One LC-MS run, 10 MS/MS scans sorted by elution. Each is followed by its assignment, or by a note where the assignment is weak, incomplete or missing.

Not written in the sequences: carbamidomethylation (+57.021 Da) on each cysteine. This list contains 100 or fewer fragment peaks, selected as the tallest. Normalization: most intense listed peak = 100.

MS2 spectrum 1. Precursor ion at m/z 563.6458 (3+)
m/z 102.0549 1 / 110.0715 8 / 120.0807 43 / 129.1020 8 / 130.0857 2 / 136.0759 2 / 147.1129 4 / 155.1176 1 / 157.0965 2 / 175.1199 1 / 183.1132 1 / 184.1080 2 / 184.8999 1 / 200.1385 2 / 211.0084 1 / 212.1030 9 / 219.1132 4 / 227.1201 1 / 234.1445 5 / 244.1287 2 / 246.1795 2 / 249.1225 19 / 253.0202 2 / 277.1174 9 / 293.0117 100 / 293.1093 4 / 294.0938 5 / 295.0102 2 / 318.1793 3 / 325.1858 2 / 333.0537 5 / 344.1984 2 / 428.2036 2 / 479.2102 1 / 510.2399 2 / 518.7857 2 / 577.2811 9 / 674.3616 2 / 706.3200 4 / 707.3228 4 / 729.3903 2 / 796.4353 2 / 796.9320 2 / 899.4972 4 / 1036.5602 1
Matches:
  PNIQTVHAVTRPGGNK [90%]
Cleavages seen: 8 of 15
Precursor neutral mass: 1687.916 Da
Termini: one end was not made by the enzyme
Assigned peaks:
147.1129,y1
318.1793,y3
729.3903,y7
899.4972,y9
1036.5602,y10
518.7857,y10^2
796.4353,y15^2
212.1030,b2
325.1858,b3
129.1020,y1-H2O
130.0857,y1-NH3
244.1287,y2-NH3
674.3616,y13-NH3^2
184.1080,a2
110.0715,imm. H
796.9320,y15^2+i

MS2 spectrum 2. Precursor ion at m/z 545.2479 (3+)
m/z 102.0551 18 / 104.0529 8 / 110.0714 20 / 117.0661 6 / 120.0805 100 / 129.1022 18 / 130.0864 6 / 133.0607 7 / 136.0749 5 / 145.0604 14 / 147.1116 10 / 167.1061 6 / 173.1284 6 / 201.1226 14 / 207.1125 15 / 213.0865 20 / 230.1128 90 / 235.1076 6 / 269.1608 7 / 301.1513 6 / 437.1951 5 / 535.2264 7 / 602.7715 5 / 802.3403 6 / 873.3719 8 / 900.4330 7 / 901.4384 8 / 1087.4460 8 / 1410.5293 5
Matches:
  ESHPHDVAMTVEAPN [90%]
Cleavages seen: 6 of 14
Precursor neutral mass: 1632.722 Da
Termini: one end was not made by the enzyme
Assigned peaks:
133.0607,y1
230.1128,y2
301.1513,y3
802.3403,b7
873.3719,b8
437.1951,b8^2
602.7715,b11^2
213.0865,y2-NH3
1087.4460,b10-H2O
102.0551,a1
173.1284,TV-CO internal
201.1226,TV internal
104.0529,imm. M
110.0714,imm. H

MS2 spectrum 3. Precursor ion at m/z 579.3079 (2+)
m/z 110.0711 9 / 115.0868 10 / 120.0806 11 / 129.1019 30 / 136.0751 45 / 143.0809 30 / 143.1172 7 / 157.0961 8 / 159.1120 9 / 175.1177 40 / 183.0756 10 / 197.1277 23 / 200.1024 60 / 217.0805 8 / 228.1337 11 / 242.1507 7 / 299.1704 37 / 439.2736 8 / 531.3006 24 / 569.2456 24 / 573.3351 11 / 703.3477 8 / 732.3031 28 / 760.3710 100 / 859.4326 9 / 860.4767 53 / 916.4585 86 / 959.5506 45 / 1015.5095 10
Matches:
  AAVGVGGDAWVR [99%]
Cleavages seen: 7 of 11
Precursor neutral mass: 1156.601 Da
Termini: one end was not made by the enzyme
Assigned peaks:
175.1177,y1
531.3006,y4
703.3477,y6
760.3710,y7
859.4326,y8
916.4585,y9
143.0809,b2
242.1507,b3
299.1704,b4
115.0868,a2
129.1019,VG-CO internal
157.0961,VG internal
228.1337,AVG internal

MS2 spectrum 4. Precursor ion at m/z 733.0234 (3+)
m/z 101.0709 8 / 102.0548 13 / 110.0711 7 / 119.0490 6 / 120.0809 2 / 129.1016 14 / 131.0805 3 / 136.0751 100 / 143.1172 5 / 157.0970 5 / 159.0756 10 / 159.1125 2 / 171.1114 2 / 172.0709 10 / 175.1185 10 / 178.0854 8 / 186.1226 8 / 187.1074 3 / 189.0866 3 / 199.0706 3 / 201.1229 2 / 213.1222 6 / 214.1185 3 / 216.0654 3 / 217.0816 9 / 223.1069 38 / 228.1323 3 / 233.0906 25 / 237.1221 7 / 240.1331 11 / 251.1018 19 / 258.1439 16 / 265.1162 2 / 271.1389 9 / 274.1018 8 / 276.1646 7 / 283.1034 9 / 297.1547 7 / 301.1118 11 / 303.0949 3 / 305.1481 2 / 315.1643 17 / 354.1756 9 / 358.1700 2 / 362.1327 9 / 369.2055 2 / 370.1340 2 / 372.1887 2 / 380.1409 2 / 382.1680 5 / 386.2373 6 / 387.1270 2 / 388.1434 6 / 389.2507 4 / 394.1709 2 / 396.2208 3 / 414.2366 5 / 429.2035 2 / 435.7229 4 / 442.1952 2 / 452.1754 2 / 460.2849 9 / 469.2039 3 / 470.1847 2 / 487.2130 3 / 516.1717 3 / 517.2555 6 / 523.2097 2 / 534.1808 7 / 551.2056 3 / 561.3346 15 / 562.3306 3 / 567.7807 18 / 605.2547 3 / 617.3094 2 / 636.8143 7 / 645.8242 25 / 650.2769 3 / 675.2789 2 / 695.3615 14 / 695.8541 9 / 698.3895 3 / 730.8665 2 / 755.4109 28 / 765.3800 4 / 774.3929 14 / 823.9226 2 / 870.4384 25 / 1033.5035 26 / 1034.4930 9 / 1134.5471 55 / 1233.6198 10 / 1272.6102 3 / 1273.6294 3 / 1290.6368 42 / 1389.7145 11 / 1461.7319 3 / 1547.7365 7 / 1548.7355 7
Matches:
  YSQ[+0.9840]GNVSAVGVTYDGHTALTR [95%]
Cleavages seen: 18 of 20
Precursor neutral mass: 2196.048 Da
Assigned peaks:
175.1185,y1
276.1646,y2
389.2507,y3
460.2849,y4
561.3346,y5
698.3895,y6
755.4109,y7
870.4384,y8
435.7229,y8^2
1033.5035,y9
517.2555,y9^2
1134.5471,y10
567.7807,y10^2
1233.6198,y11
617.3094,y11^2
1290.6368,y12
645.8242,y12^2
1389.7145,y13
695.3615,y13^2
730.8665,y14^2
774.3929,y15^2
823.9226,y16^2
251.1018,b2
380.1409,b3
551.2056,b5
650.2769,b6
186.1226,y3-H2O^2
369.2055,y7-H2O^2
1272.6102,y12-H2O
1273.6294,y12-NH3
636.8143,y12-H2O^2
765.3800,y15-H2O^2
233.0906,b2-H2O
362.1327,b3-H2O
534.1808,b5-NH3
223.1069,a2
523.2097,a5
129.1016,VG-CO internal
131.0805,SA-CO internal
143.1172,AV-CO internal
157.0970,VG internal
159.0756,SA internal
159.1125,VS-CO internal
171.1114,AV internal
172.0709,GN internal
187.1074,VS internal
189.0866,SQ[+0.9840]-CO internal
199.0706,SQ[+0.9840]-H2O internal
201.1229,VT internal
214.1185,NV internal
217.0816,SQ[+0.9840] internal
228.1323,AVG internal
237.1221,TY-CO internal
240.1331,VSA-H2O internal
258.1439,VSA internal
265.1162,TY internal
271.1389,GNV internal
274.1018,SQ[+0.9840]G internal
301.1118,Q[+0.9840]GN internal
315.1643,SAVG internal
358.1700,GNVS internal
372.1887,NVSA internal
388.1434,SQ[+0.9840]GN internal
110.0711,imm. H
136.0751,imm. Y

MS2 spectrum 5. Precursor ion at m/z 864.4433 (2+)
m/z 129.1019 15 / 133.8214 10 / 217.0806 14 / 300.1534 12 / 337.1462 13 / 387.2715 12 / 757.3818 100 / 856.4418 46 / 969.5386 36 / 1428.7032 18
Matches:
  DALSEDKLVPEGIEGR [90%]
Cleavages seen: 4 of 15
Precursor neutral mass: 1726.872 Da
Termini: one end was not made by the enzyme
Assigned peaks:
757.3818,y7
856.4418,y8
969.5386,y9
300.1534,b3
217.0806,SE internal

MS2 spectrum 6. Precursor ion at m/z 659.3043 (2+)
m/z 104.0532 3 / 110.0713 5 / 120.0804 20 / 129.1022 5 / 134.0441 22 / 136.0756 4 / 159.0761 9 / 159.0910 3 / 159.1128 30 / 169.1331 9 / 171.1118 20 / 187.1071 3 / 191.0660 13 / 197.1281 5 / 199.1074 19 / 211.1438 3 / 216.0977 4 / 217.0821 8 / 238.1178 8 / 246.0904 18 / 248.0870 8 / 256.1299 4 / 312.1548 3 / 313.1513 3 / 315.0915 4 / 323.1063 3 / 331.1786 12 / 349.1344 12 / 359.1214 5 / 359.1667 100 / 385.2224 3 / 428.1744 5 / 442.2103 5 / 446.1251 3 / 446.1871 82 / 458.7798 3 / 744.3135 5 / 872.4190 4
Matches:
  MGGLTTDPVPTGGD [90%]
Cleavages seen: 6 of 13
Precursor neutral mass: 1316.594 Da
Termini: one end was not made by the enzyme
Assigned peaks:
134.0441,y1
191.0660,y2
248.0870,y3
349.1344,y4
446.1871,y5
246.0904,b3
872.4190,b9
428.1744,y5-H2O
442.2103,b5-H2O
216.0977,TGG internal
238.1178,PTG-H2O internal
256.1299,PTG internal
312.1548,DPV internal
313.1513,PTGG internal
104.0532,imm. M

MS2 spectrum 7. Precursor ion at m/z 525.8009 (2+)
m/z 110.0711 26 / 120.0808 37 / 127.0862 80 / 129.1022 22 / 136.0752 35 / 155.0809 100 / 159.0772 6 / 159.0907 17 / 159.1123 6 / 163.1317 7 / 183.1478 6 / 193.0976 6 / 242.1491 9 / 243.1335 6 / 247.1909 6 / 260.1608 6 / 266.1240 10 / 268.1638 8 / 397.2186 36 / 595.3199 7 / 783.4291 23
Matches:
  GPLSSVIHQL [75%]
Precursor neutral mass: 1049.587 Da
Assigned peaks:
260.1608,y2
397.2186,y3
783.4291,y7
155.0809,b2
268.1638,b3
242.1491,y2-H2O
243.1335,y2-NH3
127.0862,a2
266.1240,HQ internal
110.0711,imm. H

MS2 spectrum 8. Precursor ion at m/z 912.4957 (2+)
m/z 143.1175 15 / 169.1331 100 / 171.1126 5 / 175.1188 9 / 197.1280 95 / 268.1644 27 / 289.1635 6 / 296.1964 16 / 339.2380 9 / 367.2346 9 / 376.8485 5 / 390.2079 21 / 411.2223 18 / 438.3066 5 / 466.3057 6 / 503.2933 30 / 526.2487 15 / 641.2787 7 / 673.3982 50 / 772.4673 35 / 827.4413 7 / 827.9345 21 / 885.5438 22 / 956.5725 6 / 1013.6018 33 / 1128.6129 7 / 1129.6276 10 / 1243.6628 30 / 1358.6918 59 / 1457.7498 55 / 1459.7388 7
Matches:
  GLPVVDDDGALVGIITNR [99%]
Cleavages seen: 14 of 17
Precursor neutral mass: 1822.977 Da
Termini: one end was not made by the enzyme
Assigned peaks:
175.1188,y1
289.1635,y2
390.2079,y3
503.2933,y4
673.3982,y6
772.4673,y7
885.5438,y8
956.5725,y9
1013.6018,y10
1243.6628,y12
1358.6918,y13
1457.7498,y14
827.4413,y16^2
171.1126,b2
268.1644,b3
367.2346,b4
466.3057,b5
143.1175,a2
339.2380,a4
438.3066,a5
169.1331,PV-CO internal
197.1280,PV internal
296.1964,PVV internal
411.2223,PVVD internal
526.2487,PVVDD internal
641.2787,PVVDDD internal

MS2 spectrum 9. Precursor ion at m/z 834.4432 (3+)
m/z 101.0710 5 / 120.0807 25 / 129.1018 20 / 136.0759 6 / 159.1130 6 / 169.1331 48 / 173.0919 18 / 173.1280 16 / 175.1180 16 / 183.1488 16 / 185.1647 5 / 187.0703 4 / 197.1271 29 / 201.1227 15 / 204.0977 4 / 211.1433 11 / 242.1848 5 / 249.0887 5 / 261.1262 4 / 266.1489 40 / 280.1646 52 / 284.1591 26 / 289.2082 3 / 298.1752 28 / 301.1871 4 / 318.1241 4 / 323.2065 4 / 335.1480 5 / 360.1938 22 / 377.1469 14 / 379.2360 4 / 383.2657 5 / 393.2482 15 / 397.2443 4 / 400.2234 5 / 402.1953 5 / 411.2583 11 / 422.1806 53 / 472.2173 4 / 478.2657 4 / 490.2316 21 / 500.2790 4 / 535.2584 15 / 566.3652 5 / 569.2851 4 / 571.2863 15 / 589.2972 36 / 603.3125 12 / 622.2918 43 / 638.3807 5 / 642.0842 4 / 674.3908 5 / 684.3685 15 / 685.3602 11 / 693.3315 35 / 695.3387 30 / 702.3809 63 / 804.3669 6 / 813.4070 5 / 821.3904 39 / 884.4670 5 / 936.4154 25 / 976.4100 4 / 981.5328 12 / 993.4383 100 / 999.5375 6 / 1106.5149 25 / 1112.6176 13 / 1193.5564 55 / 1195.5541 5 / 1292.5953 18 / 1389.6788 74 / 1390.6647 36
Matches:
  GVLLTQ[+0.9840]SPLSLPVSLGDQASISCR selected as M+2 [85%]
  GVLLTQSPLSLPVSLGDQASISCR selected as M+3 [5%]
The 1 Da shift has two readings: isotope or deamidation.
Cleavages seen: 13 of 23
Precursor neutral mass: 2500.308 Da (M+2 peak)
Assigned peaks (top candidate):
175.1180,y1
335.1480,y2
422.1806,y3
535.2584,y4
622.2918,y5
693.3315,y6
821.3904,y7
936.4154,y8
993.4383,y9
1106.5149,y10
1193.5564,y11
1389.6788,y13
695.3387,y13^2
383.2657,b4
318.1241,y2-NH3
804.3669,y7-NH3
402.1953,y7-H2O^2
976.4100,y9-NH3
129.1018,a2
242.1848,a3
169.1331,PV-CO internal
173.1280,LS-CO internal
183.1488,PL-CO internal
197.1271,PV internal
201.1227,LS internal
211.1433,PL internal
266.1489,PVS-H2O internal
280.1646,SPL-H2O internal
284.1591,PVS internal
298.1752,SPL internal
397.2443,SLPV internal
411.2583,PLSL internal
101.0710,imm. Q

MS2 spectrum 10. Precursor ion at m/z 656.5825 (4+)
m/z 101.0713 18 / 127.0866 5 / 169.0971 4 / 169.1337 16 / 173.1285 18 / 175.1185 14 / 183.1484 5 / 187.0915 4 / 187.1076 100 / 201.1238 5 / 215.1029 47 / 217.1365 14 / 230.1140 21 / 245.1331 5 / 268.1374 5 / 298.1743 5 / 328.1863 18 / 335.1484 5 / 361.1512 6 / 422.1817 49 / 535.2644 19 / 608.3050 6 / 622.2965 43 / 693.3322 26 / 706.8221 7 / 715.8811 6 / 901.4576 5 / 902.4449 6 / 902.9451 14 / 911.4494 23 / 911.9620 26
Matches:
  DFLM[+15.9949]AQTPLSLPVSLGDQASISCR selected as M+1 [90%]
Cleavages seen: 6 of 23
Precursor neutral mass: 2622.301 Da (M+1 peak)
Assigned peaks:
175.1185,y1
335.1484,y2
422.1817,y3
535.2644,y4
268.1374,y4^2
622.2965,y5
693.3322,y6
298.1743,PLS internal
361.1512,ISC internal
101.0713,imm. Q

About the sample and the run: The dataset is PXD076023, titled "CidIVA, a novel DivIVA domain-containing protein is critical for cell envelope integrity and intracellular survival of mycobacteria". Conditions of this sample: organism: Mycobacterium smegmatis; material: cell lysate immunoprecipitate; treatment: anti-FLAG pull-down; time: 12 h growth. The peptides come from proteins digested with trypsin. Setup: orbitrap, HCD.